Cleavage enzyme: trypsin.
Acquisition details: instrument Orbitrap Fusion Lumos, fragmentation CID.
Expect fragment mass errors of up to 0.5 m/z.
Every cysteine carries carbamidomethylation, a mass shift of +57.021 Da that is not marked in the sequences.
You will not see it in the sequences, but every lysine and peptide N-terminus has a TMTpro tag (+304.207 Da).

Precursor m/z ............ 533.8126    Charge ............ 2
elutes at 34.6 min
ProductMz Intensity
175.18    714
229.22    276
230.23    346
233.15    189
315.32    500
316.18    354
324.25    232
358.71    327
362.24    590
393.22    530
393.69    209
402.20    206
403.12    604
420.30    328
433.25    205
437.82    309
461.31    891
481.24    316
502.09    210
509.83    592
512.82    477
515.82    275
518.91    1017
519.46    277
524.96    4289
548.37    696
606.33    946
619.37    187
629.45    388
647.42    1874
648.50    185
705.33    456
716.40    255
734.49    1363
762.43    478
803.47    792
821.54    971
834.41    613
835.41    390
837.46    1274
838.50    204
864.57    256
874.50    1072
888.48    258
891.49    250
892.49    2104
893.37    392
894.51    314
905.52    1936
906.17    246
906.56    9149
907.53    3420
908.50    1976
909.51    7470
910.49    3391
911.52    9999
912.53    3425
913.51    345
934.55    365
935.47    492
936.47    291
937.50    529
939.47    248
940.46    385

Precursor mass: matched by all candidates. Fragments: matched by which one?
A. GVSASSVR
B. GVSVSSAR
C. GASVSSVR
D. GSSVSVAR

Best fit: B
How many b and y ions does each candidate match? 9 for A, 12 for B, 6 for C and 5 for D.

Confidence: 99%
Ions assigned:
y_1	175.18
y_2-NH3	229.22
b_1	362.24
y_4-H2O	402.20
y_4	420.30
a_2	433.25
b_2	461.31
precursor-H2O^2	524.96
b_3	548.37
y_6	606.33
a_4	619.37
b_4-H2O	629.45
b_4	647.42
b_4+i	648.50
y_7	705.33
b_5-H2O	716.40
b_5	734.49
b_6-H2O	803.47
b_6	821.54
b_7-H2O	874.50
b_7	892.49
b_7+i	893.37